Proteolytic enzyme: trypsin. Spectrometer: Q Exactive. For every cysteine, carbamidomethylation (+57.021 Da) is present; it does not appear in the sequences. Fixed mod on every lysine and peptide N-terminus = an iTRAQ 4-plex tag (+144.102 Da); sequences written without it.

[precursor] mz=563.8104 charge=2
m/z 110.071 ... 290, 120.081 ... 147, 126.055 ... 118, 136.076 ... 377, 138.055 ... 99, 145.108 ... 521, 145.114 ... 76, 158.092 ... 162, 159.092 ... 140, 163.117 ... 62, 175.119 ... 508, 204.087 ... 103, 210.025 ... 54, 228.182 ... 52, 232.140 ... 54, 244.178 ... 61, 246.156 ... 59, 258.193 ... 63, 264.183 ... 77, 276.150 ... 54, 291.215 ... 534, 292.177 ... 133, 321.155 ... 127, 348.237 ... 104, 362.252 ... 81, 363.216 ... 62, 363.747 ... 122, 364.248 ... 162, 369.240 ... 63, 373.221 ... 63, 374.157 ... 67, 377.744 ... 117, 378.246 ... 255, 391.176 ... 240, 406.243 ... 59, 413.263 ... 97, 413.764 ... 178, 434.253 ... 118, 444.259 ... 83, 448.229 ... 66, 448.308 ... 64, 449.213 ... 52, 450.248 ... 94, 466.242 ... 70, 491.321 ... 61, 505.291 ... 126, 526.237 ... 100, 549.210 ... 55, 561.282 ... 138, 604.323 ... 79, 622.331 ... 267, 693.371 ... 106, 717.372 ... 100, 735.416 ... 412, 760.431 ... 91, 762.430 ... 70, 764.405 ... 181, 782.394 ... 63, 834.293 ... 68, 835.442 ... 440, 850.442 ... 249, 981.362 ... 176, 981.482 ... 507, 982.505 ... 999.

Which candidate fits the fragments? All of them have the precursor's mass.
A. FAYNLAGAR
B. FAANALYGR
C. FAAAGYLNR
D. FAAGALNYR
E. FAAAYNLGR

Option E. Compare the matched b and y ions: 6 for A, 8 for B, 9 for C, 7 for D and 11 for E.

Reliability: secure, 99%
Peak labels:
Imm-F 120.081
Imm-Y 136.076
tag ion 145.108
y1-NH3 158.092
y1 175.119
y2 232.140
a1 264.183
b1 292.177
b2 363.216
b3 434.253
b4 505.291
y5 622.331
y6 693.371
y7 764.405
b6 782.394
y8 835.442